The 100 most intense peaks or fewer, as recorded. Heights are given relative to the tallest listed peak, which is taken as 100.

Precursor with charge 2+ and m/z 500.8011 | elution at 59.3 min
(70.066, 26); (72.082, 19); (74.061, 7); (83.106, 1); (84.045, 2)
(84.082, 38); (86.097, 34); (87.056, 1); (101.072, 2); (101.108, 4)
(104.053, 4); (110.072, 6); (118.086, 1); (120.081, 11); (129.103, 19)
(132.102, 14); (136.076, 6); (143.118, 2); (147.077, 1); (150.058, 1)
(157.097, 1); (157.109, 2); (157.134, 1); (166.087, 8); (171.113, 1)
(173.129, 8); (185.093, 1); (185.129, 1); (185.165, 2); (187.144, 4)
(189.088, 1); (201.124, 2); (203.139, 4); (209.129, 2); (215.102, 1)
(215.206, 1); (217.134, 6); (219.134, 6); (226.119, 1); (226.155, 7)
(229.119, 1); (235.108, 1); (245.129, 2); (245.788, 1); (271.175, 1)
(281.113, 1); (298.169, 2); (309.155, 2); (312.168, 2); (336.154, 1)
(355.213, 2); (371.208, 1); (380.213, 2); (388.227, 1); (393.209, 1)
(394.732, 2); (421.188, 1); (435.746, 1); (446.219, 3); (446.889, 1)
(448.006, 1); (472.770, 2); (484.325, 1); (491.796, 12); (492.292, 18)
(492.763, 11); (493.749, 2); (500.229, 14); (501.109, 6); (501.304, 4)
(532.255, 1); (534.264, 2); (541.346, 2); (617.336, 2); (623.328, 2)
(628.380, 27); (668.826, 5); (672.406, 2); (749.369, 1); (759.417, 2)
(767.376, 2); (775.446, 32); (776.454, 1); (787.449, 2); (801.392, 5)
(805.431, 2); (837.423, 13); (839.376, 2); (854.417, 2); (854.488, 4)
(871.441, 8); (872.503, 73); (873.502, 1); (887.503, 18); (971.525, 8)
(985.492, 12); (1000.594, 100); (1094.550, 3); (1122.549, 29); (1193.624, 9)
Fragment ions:
1000.59 → parent
872.50 → y8
84.08 → immonium K-NH3
86.10 → immonium L/I
775.45 → y7
628.38 → y6
70.07 → immonium P
72.08 → immonium V
492.29 → parent-NH3 2+
132.10 → y1
491.80 → parent-H2O 2+
120.08 → immonium F
226.16 → b2
217.13 → internal-PF-CO
101.11 → a1
854.49 → y8-H2O
541.35 → y5
245.13 → internal-PF
355.21 → b3-H2O
209.13 → b2-NH3
484.33 → y4
388.23 → y7 2+
873.50 → y8 M+1
235.11 → internal-FS
271.18 → y5 2+
776.45 → y7 M+1
Best match: KPFSGPVRL
Assignment confidence: firm, 99%
Other contenders: none close
Molecular formula: C47H77N13O11 | Theoretical neutral mass: 999.5866 Da | Error: +1.1 ppm | Share of listed intensity explained: 60% | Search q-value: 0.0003 | Protein: Oxysterol-binding protein-related protein 3 (OSBPL3, Q9H4L5) | Taxon: Homo sapiens | Residues whose order the peaks leave open: P6-R8

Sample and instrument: Sample from Homo sapiens. Recorded for this sample: material: lung tumor tissue; clinical group: non-small cell lung carcinoma; extract: MHC class I immunoprecipitation (W6/32), eluted peptides. No enzymatic digestion preceded the measurement of these peptides. The instrument used was orbitrap.